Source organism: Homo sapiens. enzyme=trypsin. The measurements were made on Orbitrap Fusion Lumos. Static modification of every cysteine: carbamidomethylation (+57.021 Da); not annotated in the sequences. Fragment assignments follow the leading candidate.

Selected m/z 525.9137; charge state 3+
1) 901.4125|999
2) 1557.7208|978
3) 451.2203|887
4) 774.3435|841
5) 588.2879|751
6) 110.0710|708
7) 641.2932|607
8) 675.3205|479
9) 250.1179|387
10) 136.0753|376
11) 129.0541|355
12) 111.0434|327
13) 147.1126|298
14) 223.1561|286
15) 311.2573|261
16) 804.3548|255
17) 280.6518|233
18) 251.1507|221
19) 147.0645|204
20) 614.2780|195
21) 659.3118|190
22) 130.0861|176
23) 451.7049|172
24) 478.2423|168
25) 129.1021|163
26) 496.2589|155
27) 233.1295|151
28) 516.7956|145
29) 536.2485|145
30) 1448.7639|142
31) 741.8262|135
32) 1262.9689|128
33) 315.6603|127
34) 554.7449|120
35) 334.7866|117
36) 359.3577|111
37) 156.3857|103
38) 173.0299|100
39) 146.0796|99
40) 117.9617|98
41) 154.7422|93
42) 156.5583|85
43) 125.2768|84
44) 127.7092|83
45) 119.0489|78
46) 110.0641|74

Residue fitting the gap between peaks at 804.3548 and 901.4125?
Spacing 97.0577 -> proline (P), residue mass 97.0528.

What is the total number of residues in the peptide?
Its length is 13 residues.

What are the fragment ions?
  147.1126 y1 +K
  641.2932 y5
  804.3548 y6 +Y
  901.4125 y7 +P
  251.1507 b2 +HL
  588.2879 b5 +AEH
  675.3205 b6 +S
  614.2780 b10++
  129.1021 y1-H2O
  130.0861 y1-NH3
  554.7449 y9-NH3++
  223.1561 a2
  110.0710 immonium H
  136.0753 immonium Y

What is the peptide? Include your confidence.
HLAEHSPYYEAMK
Match confidence: firm, 99%

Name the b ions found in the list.
b2, b5, b6 and b10.